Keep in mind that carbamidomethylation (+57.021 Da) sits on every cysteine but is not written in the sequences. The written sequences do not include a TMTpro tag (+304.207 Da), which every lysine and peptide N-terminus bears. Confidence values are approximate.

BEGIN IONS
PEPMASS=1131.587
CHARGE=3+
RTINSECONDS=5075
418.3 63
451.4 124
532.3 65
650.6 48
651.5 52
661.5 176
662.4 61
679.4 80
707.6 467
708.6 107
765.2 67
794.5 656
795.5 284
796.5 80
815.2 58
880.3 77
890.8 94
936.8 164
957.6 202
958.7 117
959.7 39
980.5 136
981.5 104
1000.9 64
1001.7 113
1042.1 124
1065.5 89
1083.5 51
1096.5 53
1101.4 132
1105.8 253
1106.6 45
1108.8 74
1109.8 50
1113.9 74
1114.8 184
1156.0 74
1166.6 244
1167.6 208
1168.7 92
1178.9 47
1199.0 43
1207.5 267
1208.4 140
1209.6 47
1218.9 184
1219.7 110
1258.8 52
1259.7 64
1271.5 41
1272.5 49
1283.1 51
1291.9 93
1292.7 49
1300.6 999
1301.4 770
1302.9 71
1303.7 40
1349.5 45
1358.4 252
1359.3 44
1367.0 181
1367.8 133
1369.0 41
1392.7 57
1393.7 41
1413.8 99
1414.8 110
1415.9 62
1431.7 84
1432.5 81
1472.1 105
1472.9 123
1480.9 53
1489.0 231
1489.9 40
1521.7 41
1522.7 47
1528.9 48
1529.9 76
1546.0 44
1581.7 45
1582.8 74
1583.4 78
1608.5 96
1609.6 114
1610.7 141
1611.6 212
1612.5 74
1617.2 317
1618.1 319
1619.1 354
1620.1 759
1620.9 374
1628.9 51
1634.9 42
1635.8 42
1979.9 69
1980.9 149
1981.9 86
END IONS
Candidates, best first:
1) LNFN(deam)GEGEPEELMVDNWRPAQPLK (prob. 0.98)
Chemical formula: C139[13C]14H236N34[15N]4O46S; Theoretical neutral mass: 3391.7368 Da; Matched intensity: 43%; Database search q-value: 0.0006; From protein: Carbonic anhydrase 2 (CA2, P00918); Residues: 228-251; Observed mass: 3391.739 Da
Ion assignments: 451.4 is y1+, 661.5 is y3+, 957.6 is y6+, 650.6 is y8++, 1413.8 is y9+, 707.6 is y9++, 1528.9 is y10+, 765.2 is y10++, 880.3 is y12++, 936.8 is y13++, 1065.5 is y15++, 1178.9 is y17++, 1207.5 is y18++, 1300.6 is y20++, 1431.7 is y22++, 418.3 is b1+, 532.3 is b2+, 679.4 is b3+, 794.5 is b4+, 980.5 is b6+, 1166.6 is b8+, 1392.7 is b10+, 1521.7 is b11+, 1634.9 is b12+, 1979.9 is b15+, 1218.9 is b18++, 1302.9 is b20++, 1367.0 is b21++, 1472.1 is b23++, 1209.6 is b18-H2O++, 651.5 is a3+, 795.5 is b4+ iso1, 958.7 is y6+ iso1, 981.5 is b6+ iso1, 1167.6 is b8+ iso1, 1393.7 is b10+ iso1, 1522.7 is b11+ iso1, 1635.8 is b12+ iso1

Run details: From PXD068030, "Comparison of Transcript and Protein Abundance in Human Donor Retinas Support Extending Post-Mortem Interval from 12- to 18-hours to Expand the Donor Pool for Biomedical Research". Sample from Homo sapiens. Experimental condition: material: retina (macular punch inferior to fovea); mixed in multiplex: post-mortem interval 12 h and 18 h, 7 donors; fraction: high pH fraction 27% acetonitrile. Digestion of the proteins employed trypsin. The fragmentation method was CID, and the measurements were made on Orbitrap Eclipse. MS2 resolution: low (0.5 m/z tolerance).